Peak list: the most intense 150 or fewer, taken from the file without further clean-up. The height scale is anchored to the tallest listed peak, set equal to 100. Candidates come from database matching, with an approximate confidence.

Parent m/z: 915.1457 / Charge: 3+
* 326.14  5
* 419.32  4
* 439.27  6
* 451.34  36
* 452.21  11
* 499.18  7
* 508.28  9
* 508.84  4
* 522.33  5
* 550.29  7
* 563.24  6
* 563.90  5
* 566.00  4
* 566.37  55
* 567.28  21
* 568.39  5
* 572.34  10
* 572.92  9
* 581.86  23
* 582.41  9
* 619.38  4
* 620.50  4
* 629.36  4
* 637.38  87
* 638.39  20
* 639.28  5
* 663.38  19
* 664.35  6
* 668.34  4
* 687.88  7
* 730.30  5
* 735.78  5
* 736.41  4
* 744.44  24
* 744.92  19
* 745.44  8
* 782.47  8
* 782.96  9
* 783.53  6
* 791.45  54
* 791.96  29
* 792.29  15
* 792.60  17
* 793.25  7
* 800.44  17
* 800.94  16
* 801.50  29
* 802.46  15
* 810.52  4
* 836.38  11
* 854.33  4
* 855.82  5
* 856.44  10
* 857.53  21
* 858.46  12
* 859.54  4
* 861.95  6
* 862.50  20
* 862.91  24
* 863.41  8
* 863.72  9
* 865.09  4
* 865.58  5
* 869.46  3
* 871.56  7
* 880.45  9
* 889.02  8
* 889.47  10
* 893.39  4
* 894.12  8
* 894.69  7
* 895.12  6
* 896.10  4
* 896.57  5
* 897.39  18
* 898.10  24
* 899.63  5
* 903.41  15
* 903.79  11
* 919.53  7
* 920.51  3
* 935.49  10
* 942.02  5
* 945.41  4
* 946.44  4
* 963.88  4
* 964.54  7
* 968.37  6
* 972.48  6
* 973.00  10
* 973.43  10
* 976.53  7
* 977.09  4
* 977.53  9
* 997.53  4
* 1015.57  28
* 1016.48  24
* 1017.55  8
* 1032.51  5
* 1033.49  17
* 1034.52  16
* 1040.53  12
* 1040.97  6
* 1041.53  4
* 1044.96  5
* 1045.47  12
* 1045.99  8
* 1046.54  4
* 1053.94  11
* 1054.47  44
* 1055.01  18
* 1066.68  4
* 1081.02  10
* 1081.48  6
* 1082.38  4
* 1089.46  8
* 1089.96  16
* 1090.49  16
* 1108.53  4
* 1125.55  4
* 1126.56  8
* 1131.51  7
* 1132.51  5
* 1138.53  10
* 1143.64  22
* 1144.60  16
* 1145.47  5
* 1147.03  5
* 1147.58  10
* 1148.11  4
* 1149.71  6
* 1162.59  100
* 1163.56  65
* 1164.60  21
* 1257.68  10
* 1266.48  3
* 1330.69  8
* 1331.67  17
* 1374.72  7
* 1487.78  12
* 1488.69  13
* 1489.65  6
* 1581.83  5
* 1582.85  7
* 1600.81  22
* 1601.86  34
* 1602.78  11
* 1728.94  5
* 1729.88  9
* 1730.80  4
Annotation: 419.32 -> b1+, 451.34 -> y1+, 452.21 -> y1+ 13C, 522.33 -> a2+, 550.29 -> b2+, 566.37 -> y2+, 567.28 -> y2+ 13C, 572.34 -> y8++, 619.38 -> y3-H2O+, 637.38 -> y3+, 638.39 -> y3+ 13C, 663.38 -> b3+, 664.35 -> b3+ 13C, 687.88 -> b10++, 744.44 -> b11++, 782.47 -> y4-H2O+ or y12-H2O++, 791.45 -> b4+ or y12++, 800.44 -> y4+, 800.94 -> b12++, 857.53 -> y5+, 858.46 -> y5+ 13C, 862.50 -> b5+, 865.09 -> b13++, 896.57 -> y6-H2O+, 919.53 -> b6+, 920.51 -> b6+ 13C, 972.48 -> b16++, 977.09 -> y16++, 997.53 -> y7-H2O+, 1015.57 -> y7+, 1033.49 -> b7+, 1054.47 -> b17++, 1125.55 -> y8-H2O+, 1126.56 -> y8-NH3+, 1143.64 -> y8+, 1147.03 -> b19++, 1162.59 -> b8+, 1163.56 -> b8+ 13C, 1374.72 -> b10+, 1487.78 -> b11+, 1488.69 -> b11+ 13C, 1581.83 -> y12+, 1582.85 -> b12-H2O+, 1600.81 -> b12+, 1728.94 -> b13+
Proposed sequence: (tmtpro)-NMIQAGNEPDLLQTGGYADK(tmtpro)
Confidence: 0.99
Elemental formula: C106[13C]14H193N27[15N]4O39S
Calculated mass: 2742.4144 Da
Precursor mass error: +0.3 ppm
Intensity explained: 47%
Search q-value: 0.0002
Protein match: Putative secreted solute-binding protein (KY5_6176, A0A291QI87)
Protein positions: 85-104
Neutral mass: 2742.415 Da
Residues whose order the peaks leave open: P9-D10, T14-G15

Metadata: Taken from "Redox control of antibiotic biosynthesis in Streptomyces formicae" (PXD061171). The sample analysed here came from Streptomyces formicae. Sample details: material: whole-cell biomass; medium: SFM agar; time: 5 days growth. Proteolytic enzyme: trypsin. Instrument used: Orbitrap Eclipse. Fragmentation used: CID. Expect fragment mass errors of up to 0.5 m/z.